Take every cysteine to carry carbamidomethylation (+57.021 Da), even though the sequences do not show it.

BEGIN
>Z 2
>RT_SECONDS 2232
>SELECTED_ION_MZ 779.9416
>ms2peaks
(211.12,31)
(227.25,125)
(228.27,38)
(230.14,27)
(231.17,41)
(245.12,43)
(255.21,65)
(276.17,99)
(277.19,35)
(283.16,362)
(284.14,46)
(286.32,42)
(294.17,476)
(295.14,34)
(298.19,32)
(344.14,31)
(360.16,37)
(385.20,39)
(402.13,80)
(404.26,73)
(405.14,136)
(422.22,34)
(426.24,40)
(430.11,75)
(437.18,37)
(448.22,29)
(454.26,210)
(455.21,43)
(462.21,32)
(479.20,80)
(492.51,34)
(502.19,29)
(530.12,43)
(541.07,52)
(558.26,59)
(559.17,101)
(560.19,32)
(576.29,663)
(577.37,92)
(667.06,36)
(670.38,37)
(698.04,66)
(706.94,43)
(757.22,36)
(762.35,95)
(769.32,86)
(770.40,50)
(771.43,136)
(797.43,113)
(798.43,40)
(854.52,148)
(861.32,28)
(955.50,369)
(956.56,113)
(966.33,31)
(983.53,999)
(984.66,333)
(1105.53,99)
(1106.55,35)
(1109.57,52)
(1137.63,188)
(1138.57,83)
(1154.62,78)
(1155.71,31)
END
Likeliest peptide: IIARPFVGEPGQFK (confident, 99%)
Calculated monoisotopic mass: 1557.8667 Da
Precursor error: +1.2 ppm
Matched intensity: 72%
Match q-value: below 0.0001
Observed mass: 1557.869 Da
Fragment assignments:
227.25	b2
276.17	y2-H2O
294.17	y2
298.19	b3
404.26	y3-H2O
405.14	y3-NH3
422.22	y3
426.24	a4
437.18	b4-NH3
454.26	b4
455.21	b4 13C
462.21	y4-NH3
479.20	y4
558.26	y5-H2O
559.17	y5-NH3
560.19	y5-NH3 13C
576.29	y5
577.37	y5 13C
670.38	a6
762.35	y7
797.43	b7
798.43	b7 13C
854.52	b8
955.50	a9
983.53	b9
984.66	b9 13C
1105.53	y10
1106.55	y10 13C
1109.57	a11
1137.63	b11
1138.57	b11 13C

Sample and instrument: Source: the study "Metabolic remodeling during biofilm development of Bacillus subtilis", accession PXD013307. Species: Bacillus subtilis subsp. subtilis NCIB 3610 = ATCC 6051 = DSM 10. Cell pellets lysed in 6 M guanidine HCl with heating, methanol precipitation, reduction/alkylation (TCEP/CAA) in urea, overnight trypsin digestion, Strata-X desalting; peptides analysed by nanoLC-MS/MS on Orbitrap instruments. Recorded for this sample: strain: NCIB 3610; material: pellicle biofilm cells; time: 32 h. Enzymatic digestion was performed using trypsin. The experiment used HCD for fragmentation. Expect fragment mass errors of up to 0.5 m/z.